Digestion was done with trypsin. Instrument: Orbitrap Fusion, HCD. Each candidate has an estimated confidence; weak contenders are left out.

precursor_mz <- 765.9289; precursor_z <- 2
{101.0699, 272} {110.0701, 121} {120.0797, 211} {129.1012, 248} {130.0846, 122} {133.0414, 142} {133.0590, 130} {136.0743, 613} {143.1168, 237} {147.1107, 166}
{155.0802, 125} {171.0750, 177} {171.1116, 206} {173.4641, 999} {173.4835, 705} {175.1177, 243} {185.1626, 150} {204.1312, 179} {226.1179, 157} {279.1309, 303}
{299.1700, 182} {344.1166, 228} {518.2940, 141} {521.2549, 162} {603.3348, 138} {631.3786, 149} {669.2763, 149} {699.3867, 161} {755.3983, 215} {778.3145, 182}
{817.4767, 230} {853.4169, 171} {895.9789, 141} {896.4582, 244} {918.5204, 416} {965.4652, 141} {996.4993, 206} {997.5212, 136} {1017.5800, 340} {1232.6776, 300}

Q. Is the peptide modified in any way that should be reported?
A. No, nothing to report.

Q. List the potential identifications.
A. GLQSQVTTLNTQLK
Est. probability: 99%

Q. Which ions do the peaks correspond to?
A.
  147.1107 y1+
  603.3348 y5+
  817.4767 y7+
  918.5204 y8+
  1017.5800 y9+
  1232.6776 y11+
  171.1116 b2+
  299.1700 b3+
  129.1012 y1-H2O+
  130.0846 y1-NH3+
  699.3867 y6-NH3+
  143.1168 a2+
  101.0699 immonium Q

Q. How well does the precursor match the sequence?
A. By calculation the m/z is 765.9279, which means an error of +1.3 ppm.

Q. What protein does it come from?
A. Early endosome antigen 1-like protein (ROHU_026449, A0A498MM90), residues 896 to 909 (other genes whose proteins hold it: 1).